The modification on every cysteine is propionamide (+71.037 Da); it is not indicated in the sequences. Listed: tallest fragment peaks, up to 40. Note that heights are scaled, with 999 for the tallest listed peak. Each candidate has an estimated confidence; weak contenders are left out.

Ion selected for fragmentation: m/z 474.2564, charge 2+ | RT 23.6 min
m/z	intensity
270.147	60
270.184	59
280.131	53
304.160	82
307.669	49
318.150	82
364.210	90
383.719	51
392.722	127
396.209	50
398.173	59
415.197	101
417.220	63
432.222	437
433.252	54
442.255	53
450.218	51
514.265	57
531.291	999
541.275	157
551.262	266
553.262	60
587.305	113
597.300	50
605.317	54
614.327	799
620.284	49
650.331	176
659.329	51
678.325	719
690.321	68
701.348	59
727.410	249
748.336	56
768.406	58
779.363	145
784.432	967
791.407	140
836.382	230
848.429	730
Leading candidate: VGLM(ox)VQER 99%
Molecular formula: C39H70N12O13S; Mass error: +8.1 ppm; Explained intensity: 73%; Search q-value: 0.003; Taxon: Homo sapiens; Measured neutral mass: 946.498 Da; Peptide ends: one end was not made by the enzyme
Fragment assignments:
b3	270.184
y2	304.160
internal GLM(ox)	318.150
y6-64(2+)	364.210
y6(2+)	396.209
y3-17	415.197
b4	417.220
y3	432.222
p-64(2+)	442.255
y4-17	514.265
y4	531.291
y5-64	614.327
y5	678.325
y6-64	727.410
y7-64	784.432
y6	791.407
y7	848.429

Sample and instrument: Biological source: Homo sapiens. Sample details: material: cerebral cortex; clinical group: Alzheimer disease; extract: sarkosyl-insoluble fraction. Digestion of the proteins employed trypsin. MS/MS acquired on timsTOF Pro.